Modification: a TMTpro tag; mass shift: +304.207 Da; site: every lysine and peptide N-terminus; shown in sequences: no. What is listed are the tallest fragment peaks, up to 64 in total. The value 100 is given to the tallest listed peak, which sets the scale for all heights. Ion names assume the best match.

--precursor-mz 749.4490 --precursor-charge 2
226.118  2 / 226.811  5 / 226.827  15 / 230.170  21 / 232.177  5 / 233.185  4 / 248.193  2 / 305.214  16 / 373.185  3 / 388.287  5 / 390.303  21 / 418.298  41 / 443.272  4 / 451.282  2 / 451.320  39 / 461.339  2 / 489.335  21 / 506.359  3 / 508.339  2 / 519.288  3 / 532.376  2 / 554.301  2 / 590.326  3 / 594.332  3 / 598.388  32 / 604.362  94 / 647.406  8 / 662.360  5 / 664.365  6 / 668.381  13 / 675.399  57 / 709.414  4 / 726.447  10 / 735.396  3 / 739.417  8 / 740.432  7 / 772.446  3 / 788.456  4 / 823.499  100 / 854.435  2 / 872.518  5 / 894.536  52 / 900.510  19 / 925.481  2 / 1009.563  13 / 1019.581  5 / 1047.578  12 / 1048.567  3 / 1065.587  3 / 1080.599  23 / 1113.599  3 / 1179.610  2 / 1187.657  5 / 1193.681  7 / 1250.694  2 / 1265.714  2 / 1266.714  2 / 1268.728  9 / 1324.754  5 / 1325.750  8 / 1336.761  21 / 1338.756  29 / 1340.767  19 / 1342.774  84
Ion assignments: 451.320 [y1]; 598.388 [y2]; 726.447 [y3]; 823.499 [y4]; 894.536 [y5]; 1009.563 [y6]; 1080.599 [y7]; 418.298 [b1]; 489.335 [b2]; 604.362 [b3]; 675.399 [b4]; 772.446 [b5]; 900.510 [b6]; 1047.578 [b7]; 709.414 [y3-NH3]; 390.303 [a1]; 461.339 [a2]; 647.406 [a4]; 872.518 [a6]; 1019.581 [a7]; 226.118 [PQ internal]; 373.185 [PQF internal]; 305.214 [whole tag]
Likeliest peptide: LADAPQFK (0.99)
Modifications: only the fixed ones
Elemental formula: C57[13C]14H114N12[15N]4O18
Theoretical neutral mass: 1496.8848 Da
Explained intensity: 64%
Backbone bonds with an ion: 7 of 7
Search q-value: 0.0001
Precursor neutral mass: 1496.883 Da
Residues the ladder does not order: none

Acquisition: Peptides were generated by digestion with trypsin. The experiment used Orbitrap Fusion Lumos as its mass spectrometer.